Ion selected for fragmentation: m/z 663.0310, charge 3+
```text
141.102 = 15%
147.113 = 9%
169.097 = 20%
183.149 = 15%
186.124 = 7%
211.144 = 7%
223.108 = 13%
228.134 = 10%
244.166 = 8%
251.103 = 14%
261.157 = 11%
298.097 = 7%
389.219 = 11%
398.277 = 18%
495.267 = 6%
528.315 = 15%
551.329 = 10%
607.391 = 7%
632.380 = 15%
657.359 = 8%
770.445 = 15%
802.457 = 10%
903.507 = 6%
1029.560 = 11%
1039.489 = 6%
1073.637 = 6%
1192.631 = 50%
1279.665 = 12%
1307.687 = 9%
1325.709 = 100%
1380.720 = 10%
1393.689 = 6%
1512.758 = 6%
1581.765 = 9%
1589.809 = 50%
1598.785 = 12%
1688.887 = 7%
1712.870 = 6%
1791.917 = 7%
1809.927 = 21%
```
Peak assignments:
802.46 y7
903.51 y8
1393.69 y12
1589.81 y14
1688.89 y15
398.28 b4
141.10 b3-H2O++
657.36 precursor-NH3+++
Proposed peptide: LGKVPVSC[Carbamidomethyl]KDTPGFIVNR (90%)
Elemental formula: C88H147N25O25S
Calculated monoisotopic mass: 1986.0721 Da
Precursor mass error: -0.5 ppm
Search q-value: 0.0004
From protein: 3-hydroxyacyl-CoA dehydrogenase (NEMVEDRAFT_v1g200530, A7RQC1)
Species: Nematostella vectensis
Neutral mass: 1986.071 Da
Residues the ladder does not order: L1-K3, P5-V6, S7-D10, P12-R18

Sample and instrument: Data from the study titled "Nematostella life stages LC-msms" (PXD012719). The sample comes from Nematostella vectensis. The peptides result from digestion with trypsin. The instrument was Q Exactive. Multiply charged fragments may be listed at their singly charged m/z, since the data were charge-deconvoluted.